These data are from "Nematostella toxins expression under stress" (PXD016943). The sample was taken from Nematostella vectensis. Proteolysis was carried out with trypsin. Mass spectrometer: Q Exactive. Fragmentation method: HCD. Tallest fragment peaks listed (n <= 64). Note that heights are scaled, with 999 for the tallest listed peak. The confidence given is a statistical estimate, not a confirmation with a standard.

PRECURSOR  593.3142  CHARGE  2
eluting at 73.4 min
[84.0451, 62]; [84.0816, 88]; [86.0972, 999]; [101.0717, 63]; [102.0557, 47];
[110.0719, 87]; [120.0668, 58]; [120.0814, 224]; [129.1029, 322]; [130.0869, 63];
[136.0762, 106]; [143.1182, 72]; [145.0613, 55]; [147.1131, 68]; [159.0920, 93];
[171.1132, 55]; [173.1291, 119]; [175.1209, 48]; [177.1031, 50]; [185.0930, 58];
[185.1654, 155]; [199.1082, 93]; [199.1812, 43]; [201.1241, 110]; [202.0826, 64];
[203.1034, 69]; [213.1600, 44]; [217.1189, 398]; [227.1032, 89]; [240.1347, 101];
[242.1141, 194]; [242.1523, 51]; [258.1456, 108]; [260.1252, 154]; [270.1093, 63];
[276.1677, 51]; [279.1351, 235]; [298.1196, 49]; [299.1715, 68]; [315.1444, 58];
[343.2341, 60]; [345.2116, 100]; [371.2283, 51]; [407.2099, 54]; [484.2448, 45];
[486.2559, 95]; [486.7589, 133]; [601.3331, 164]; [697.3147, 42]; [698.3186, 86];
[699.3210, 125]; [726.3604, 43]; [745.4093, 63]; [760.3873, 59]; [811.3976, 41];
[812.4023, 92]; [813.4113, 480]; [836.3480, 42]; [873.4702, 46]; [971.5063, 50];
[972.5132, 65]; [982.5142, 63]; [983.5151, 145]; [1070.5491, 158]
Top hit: TTGIPDLPSER [high]
Monoisotopic mass: 1184.6037 Da | Error: +8.5 ppm | Intensity explained: 34% | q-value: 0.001 | Protein: UV excision repair protein RAD23 (NEMVEDRAFT_v1g246958, A7SRL4) | Location: 198-208 | Organism: Nematostella vectensis | Peptide ends: one end was not made by the enzyme | Stretches of unproven order: P5-D6, L7-E10
Annotated peaks:
84.0451 imm(E-H2O)
86.0972 imm(L/I)
102.0557 imm(E)
175.1209 y1
185.0930 b2-H2O
203.1034 b2
242.1141 b3-H2O
260.1252 b3
407.2099 y7(2+)
601.3331 y5
813.4113 y7
983.5151 y9